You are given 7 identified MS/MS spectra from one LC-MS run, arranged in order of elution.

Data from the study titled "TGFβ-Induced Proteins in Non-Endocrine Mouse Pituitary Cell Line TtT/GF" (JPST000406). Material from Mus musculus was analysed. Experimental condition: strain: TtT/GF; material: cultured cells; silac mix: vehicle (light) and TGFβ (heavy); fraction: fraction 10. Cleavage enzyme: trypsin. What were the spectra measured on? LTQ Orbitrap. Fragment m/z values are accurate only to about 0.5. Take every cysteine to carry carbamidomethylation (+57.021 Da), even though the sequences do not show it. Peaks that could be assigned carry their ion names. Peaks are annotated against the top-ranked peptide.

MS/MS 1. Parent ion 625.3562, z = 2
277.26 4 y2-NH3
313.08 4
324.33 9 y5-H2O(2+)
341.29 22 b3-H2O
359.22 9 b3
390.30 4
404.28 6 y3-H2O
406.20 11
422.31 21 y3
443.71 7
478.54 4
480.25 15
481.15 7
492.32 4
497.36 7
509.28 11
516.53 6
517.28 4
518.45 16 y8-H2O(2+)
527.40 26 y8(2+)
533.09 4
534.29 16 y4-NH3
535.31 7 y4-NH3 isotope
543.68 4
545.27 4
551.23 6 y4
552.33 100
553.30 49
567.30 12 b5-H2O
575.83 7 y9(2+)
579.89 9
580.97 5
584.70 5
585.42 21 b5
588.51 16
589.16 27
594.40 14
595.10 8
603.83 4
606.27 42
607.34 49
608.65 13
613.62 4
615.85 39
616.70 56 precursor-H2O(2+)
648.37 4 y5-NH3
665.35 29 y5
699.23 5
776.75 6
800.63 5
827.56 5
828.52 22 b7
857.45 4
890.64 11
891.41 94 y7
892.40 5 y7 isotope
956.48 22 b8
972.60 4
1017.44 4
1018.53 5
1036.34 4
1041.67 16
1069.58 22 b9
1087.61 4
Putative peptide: VPR(+6)PENEQLR(+6)
Confidence in the match: almost certain
Mods: a heavy SILAC label on R3 and a heavy SILAC label on R10; Residues the ladder does not order: P4-E5

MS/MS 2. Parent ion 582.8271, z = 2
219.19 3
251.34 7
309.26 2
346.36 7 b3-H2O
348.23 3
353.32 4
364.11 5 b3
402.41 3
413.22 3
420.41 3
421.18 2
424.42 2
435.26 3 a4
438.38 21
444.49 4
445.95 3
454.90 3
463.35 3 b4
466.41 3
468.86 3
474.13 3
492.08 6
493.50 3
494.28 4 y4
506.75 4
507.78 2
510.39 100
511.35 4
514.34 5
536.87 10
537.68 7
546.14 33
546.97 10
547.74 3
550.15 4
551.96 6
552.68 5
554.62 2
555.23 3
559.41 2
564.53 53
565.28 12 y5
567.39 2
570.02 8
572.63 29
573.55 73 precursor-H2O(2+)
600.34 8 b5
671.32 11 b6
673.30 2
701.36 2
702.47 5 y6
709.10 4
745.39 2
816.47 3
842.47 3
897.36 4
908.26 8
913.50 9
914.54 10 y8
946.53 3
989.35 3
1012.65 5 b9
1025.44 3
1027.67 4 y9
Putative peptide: HLLVHAPEDK(+6)
Confidence in the match: almost certain
Mods: a heavy SILAC label on K10; Residues the ladder does not order: P7-D9

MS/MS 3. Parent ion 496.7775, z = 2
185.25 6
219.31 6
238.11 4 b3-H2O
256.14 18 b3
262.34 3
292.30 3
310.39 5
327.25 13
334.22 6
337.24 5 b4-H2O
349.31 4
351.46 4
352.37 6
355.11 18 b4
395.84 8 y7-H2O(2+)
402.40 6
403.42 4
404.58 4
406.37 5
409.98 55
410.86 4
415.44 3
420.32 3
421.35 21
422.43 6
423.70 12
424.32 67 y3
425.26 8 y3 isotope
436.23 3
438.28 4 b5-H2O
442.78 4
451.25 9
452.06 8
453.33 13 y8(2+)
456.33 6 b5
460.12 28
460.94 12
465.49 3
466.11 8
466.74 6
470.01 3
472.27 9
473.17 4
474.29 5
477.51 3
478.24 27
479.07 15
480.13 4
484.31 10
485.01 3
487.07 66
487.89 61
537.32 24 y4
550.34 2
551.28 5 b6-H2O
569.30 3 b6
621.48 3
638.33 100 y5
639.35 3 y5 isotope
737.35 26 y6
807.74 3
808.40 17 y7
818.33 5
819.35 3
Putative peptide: SPAVTLNER(+6)
Confidence in the match: almost certain
Mods: a heavy SILAC label on R9; Residues the ladder does not order: N7-R9

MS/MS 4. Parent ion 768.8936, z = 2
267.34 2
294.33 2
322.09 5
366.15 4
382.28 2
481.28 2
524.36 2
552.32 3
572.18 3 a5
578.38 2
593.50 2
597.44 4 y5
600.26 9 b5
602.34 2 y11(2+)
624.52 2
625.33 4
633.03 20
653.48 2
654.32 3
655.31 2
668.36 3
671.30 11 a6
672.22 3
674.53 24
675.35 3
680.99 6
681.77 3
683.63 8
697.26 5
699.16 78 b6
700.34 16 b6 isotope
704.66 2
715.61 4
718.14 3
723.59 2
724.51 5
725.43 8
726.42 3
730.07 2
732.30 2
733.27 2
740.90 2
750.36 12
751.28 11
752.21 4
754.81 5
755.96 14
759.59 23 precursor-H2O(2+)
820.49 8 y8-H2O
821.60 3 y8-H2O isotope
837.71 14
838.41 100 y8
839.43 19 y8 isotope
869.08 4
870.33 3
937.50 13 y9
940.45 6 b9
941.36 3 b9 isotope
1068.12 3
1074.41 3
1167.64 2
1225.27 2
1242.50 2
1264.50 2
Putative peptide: FADEHVPGSPFTVK(+6)
Confidence in the match: highly likely
Mods: a heavy SILAC label on K14; Residues the ladder does not order: F1-D3, E4-H5, P7-S9, P10-K14

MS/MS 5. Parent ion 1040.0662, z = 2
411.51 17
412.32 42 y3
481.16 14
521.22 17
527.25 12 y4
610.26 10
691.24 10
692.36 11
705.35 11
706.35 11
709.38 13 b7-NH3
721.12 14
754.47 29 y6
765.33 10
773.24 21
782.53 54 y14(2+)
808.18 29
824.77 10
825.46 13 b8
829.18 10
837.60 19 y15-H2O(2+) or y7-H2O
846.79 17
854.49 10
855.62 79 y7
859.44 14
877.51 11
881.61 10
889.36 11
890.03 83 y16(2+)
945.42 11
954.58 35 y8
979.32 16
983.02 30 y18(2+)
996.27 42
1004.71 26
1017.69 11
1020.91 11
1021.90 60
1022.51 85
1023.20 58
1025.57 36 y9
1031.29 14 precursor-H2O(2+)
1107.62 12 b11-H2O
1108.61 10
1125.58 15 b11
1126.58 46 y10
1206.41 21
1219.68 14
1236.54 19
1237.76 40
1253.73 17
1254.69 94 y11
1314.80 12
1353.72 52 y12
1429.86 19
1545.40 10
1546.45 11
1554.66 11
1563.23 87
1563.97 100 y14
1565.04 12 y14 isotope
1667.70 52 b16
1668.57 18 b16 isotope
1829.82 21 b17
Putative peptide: NGESQPLVQTAVTNIDR(+6)PK(+6)
Confidence in the match: almost certain
Mods: a heavy SILAC label on R17 and a heavy SILAC label on K19; Residues the ladder does not order: G2-E3, S4-Q5, P6-L7, N14-I15, P18-K19

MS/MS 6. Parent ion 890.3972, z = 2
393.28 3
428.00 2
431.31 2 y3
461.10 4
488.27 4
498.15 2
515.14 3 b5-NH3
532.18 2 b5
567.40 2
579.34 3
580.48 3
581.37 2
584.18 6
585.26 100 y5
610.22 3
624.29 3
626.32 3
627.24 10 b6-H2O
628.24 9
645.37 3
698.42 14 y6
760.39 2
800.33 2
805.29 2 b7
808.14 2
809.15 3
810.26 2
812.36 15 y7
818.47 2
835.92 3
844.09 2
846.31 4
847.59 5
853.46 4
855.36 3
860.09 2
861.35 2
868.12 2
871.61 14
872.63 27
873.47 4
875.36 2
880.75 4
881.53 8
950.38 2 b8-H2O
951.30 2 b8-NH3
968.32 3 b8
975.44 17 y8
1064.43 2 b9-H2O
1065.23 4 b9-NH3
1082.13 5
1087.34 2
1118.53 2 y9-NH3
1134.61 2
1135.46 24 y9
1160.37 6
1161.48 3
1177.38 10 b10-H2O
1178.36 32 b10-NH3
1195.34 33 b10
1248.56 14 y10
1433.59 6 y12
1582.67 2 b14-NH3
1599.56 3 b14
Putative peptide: CGEGQLCYNLPGSYR(+6)
Confidence in the match: almost certain
Mods: a heavy SILAC label on R15; Residues the ladder does not order: C1-E3, G4-Q5, P11-G12, S13-Y14

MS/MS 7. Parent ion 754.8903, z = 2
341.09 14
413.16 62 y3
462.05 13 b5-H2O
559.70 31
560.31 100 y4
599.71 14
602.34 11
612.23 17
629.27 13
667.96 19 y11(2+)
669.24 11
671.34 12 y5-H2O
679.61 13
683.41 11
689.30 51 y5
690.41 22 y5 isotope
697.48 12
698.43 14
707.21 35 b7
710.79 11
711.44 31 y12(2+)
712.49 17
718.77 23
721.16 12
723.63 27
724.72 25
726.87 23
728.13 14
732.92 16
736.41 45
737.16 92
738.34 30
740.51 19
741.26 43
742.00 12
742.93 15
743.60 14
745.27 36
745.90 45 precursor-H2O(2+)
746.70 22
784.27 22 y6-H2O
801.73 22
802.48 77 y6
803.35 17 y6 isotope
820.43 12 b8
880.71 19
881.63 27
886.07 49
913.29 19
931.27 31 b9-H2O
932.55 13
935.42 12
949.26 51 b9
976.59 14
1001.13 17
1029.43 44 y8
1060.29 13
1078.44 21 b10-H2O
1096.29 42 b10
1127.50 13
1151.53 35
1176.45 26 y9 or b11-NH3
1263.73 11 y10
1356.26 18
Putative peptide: SSASFNIIEFPYK(+6)
Confidence in the match: almost certain
Mods: a heavy SILAC label on K13; Residues the ladder does not order: S4-F5, N6-I7, P11-K13